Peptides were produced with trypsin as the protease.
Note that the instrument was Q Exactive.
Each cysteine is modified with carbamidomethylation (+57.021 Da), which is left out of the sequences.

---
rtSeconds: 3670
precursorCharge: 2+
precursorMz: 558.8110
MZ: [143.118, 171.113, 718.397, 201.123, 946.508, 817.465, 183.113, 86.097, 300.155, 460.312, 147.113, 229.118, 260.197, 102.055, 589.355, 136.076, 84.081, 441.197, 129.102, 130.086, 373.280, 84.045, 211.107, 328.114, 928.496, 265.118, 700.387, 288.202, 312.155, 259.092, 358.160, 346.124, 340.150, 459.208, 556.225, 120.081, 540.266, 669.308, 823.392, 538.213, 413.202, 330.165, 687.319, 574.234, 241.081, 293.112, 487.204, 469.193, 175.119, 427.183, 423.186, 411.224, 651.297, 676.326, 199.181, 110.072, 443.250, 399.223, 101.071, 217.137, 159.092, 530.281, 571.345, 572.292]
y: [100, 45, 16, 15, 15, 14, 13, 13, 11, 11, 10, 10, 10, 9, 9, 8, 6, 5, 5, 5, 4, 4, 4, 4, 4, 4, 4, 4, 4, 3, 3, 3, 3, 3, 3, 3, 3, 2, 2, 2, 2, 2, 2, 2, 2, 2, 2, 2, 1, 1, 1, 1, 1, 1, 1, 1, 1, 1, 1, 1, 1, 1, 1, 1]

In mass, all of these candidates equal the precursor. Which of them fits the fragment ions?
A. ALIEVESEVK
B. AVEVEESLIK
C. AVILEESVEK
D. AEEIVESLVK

Best fit: B

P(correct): 0.99
Fragment ions: 84.045: E-H2O immonium, 84.081: K-NH3 immonium, 86.097: L/I immonium, 102.055: E immonium, 129.102: y1-H2O, 130.086: y1-NH3, 143.118: a2, 147.113: y1, 171.113: b2, 183.113: internal SL-H2O, 201.123: internal SL, 211.107: internal VE-H2O, 229.118: internal VE, 241.081: internal EE-H2O, 259.092: internal EE, 260.197: y2, 300.155: b3, 312.155: internal ESL-H2O, 328.114: internal EES-H2O, 330.165: internal ESL, 340.150: internal EVE-H2O, 346.124: internal EES, 358.160: internal EVE, 373.280: y3, 399.223: b4, 443.250: internal ESLI, 459.208: internal EESL, 460.312: y4, 487.204: internal EVEE, 571.345: y5-H2O, 589.355: y5, 700.387: y6-H2O, 718.397: y6, 817.465: y7, 928.496: y8-H2O, 946.508: y8